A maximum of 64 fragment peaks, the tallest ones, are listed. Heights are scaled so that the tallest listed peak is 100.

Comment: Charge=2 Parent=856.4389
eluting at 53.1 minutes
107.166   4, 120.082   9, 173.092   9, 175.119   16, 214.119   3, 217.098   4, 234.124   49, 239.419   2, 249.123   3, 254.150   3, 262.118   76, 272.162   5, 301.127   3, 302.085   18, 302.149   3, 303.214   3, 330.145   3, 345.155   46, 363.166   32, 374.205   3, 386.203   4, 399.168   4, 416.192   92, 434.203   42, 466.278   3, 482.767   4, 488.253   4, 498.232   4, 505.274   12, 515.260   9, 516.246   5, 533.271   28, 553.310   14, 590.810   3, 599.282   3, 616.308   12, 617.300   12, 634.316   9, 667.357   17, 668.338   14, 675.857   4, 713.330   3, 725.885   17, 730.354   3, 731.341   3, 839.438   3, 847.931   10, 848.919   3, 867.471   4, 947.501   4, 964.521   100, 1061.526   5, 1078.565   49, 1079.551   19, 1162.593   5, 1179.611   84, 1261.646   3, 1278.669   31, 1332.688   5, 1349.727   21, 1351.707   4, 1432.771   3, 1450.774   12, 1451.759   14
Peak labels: 175.12 y1 +R; 303.21 y2 +K; 466.28 y3 +Y; 553.31 y4 +S; 667.36 y5 +N; 867.47 y7 +TV; 964.52 y8 +P; 482.77 y8(2+); 1078.57 y9 +N; 1179.61 y10 +T; 1278.67 y11 +V; 1349.73 y12 +A; 1450.77 y13 +T; 725.89 y13(2+); 262.12 b2 +NF; 363.17 b3 +T; 434.20 b4 +A; 533.27 b5 +V; 634.32 b6 +T; 947.50 y8-17; 1162.59 y10-17; 1261.65 y11-17; 1332.69 y12-17; 345.16 b3-18; 416.19 b4-18; 515.26 b5-18; 516.25 b5-17; 616.31 b6-18; 730.35 b7-18; 731.34 b7-17; 234.12 a2; 505.27 a5; 847.93 precursor-17(2+); 173.09 internal TA; 214.12 internal VN; 249.12 internal FT; 254.15 internal TAV-18; 272.16 internal TAV; 386.20 internal AVTN; 120.08 Imm-F
Best candidate: NFTAVTNPTVNSYKR, 99%
Mods: none; Monoisotopic mass: 1710.8689 Da; Precursor mass error: -3.3 ppm; Share of listed intensity explained: 86%; Bond coverage: 12 of 14; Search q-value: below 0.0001; Protein's organism: Liquorilactobacillus hordei

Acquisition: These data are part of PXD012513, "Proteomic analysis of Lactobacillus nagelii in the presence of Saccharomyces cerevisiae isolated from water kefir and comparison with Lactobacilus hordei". Experimental condition: organism: Liquorilactobacillus hordei; strain: TMW 1.1822; material: whole culture cells; treatment: none (single culture); time: 10 hour; medium: water kefir medium. Digestion: trypsin. Acquired on Q Exactive HF with HCD.